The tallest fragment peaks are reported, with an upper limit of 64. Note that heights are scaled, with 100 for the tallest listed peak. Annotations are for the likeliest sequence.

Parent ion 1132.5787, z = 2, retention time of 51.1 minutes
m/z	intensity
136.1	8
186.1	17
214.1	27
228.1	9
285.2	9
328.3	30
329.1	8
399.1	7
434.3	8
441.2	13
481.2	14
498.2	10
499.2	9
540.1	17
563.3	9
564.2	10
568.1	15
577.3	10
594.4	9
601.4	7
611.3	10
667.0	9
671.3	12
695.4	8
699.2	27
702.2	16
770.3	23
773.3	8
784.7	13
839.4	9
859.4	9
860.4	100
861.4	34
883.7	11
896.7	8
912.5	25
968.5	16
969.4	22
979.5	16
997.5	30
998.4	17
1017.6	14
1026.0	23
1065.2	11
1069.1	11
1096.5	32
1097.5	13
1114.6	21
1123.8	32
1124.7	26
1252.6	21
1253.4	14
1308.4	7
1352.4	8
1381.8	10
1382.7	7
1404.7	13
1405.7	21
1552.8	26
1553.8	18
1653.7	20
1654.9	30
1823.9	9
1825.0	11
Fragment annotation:
y4: 434.3
y5 +E: 563.3
y8 +PSL: 860.4
y9 +H: 997.5
y10 +V: 1096.5
y12 +GV: 1252.6
y13 +E: 1381.8
y15 +GN: 1552.8
y16 +T: 1653.7
y18 +GL: 1823.9
y18^2: 912.5
y20^2 +NL: 1026.0
b2 +NV: 214.1
b3 +N: 328.3
b4 +L: 441.2
b5 +G: 498.2
b6 +L: 611.3
b14: 1404.7
y9-H2O: 979.5
b5-NH3: 481.2
b6-NH3: 594.4
b7-NH3: 695.4
a2: 186.1
prec-H2O^2: 1123.8
y8 13C: 861.4
y9 13C: 998.4
y10 13C: 1097.5
y12 13C: 1253.4
y13 13C: 1382.7
y15 13C: 1553.8
y18 13C: 1825.0
Likeliest peptide: NVNLGLTGNEGVVHPSLEESAK
Reliability: high
Modifications: none
Source protein: Complex I assembly factor ACAD9, mitochondrial (acad9.S, Q6DDF2)
Residues: 479-500
Residues the ladder does not order: N1-V2, G8-N9, G11-V12, P15-L17, E19-K22

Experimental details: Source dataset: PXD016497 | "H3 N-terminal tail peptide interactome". Species sampled: Xenopus laevis. Conditions of this sample: material: egg extract; extract: biotinylated H3.3 N-terminal tail peptide pull-down, streptavidin beads. Digestion protease: trypsin. Spectra were acquired by HCD fragmentation; the instrument was Orbitrap Fusion. Fragment masses are of low resolution, good to about 0.5 m/z.